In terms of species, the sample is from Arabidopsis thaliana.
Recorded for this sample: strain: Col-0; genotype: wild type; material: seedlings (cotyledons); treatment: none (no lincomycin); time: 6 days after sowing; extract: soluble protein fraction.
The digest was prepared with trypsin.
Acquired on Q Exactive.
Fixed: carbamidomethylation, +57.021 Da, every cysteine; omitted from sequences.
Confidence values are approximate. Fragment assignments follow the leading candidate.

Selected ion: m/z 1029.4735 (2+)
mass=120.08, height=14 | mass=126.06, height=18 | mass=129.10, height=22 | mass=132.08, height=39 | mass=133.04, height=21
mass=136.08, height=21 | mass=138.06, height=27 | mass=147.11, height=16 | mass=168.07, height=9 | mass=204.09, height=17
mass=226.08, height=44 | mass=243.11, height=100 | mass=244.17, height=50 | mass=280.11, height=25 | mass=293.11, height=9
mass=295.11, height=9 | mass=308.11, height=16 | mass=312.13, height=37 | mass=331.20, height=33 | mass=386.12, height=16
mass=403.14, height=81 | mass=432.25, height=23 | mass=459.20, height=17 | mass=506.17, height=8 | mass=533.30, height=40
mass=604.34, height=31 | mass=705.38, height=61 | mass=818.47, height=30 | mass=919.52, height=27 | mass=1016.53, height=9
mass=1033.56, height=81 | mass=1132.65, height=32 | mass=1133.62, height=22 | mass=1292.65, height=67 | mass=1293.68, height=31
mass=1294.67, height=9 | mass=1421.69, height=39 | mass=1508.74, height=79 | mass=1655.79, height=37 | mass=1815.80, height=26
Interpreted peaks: y1 = 147.11, y2 = 244.17, y3 = 331.20, y4 = 432.25, y5 = 533.30, y6 = 604.34, y7 = 705.38, y8 = 818.47, y9 = 919.52, y10 = 1033.56, y12 = 1292.65, y13 = 1421.69, y14 = 1508.74, y15 = 1655.79, y16 = 1815.80, b2 = 243.11, b3 = 403.14, y1-H2O = 129.10, y10-NH3 = 1016.53, b2-NH3 = 226.08, b3-NH3 = 386.12, internal-CF-CO = 280.11, internal-CF = 308.11, immonium F = 120.08, immonium C(cam) = 133.04
Matches:
1. NQCFSECVNTLTATTSPK, probability 99%
PTMs: only the fixed ones
Mass error: +6.3 ppm
Intensity explained: 76%
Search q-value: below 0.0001
Order taken from the database: N1-Q2, C7-V8